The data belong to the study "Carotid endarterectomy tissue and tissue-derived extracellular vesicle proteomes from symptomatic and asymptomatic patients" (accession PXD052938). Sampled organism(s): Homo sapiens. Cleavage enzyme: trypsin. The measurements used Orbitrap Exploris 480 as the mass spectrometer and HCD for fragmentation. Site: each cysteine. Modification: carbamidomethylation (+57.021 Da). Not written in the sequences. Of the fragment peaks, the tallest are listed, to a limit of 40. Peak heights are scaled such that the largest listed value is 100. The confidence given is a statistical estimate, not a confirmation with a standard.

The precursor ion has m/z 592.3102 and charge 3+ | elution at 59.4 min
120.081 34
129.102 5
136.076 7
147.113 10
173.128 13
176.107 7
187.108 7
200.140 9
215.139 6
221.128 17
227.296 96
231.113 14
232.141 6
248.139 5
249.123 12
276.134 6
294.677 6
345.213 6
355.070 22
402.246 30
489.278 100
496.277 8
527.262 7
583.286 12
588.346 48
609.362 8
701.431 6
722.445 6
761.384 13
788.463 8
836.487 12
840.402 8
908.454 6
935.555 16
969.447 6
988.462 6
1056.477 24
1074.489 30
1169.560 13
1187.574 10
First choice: ELFHPYAESLVSGIGR
Probability: 90%
Runners-up: none
Modifications: none
Molecular formula: C81H123N21O24
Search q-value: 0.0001
Protein match: Apolipoprotein A-V (APOA5, Q6Q788)
Location: 189-204
Protein's organism: Homo sapiens
Measured neutral mass: 1773.909 Da
Stretches of unproven order: E1-H4, P5-E8, G13-I14, G15-R16
Ion assignments: 232.141 is y(2) +GR | 402.246 is y(4) +GI | 489.278 is y(5) +S | 588.346 is y(6) +V | 294.677 is y(6)^2 | 701.431 is y(7) +L | 788.463 is y(8) +S | 527.262 is b(4) | 1074.489 is b(9) | 1187.574 is b(10) +L | 840.402 is b(7)-H2O | 969.447 is b(8)-H2O | 1056.477 is b(9)-H2O | 1169.560 is b(10)-H2O | 215.139 is a(2) | 187.108 is internal VS | 120.081 is imm. F | 136.076 is imm. Y
Probable second peptide in the scan: FTVNIISVYK, 2+, precursor 592.34. Ions: 147.113 is y(1) | 249.123 is b(2) | 496.277 is y(4) | 609.362 is y(5) | 722.445 is y(6) | 836.487 is y(7) | 935.555 is y(8)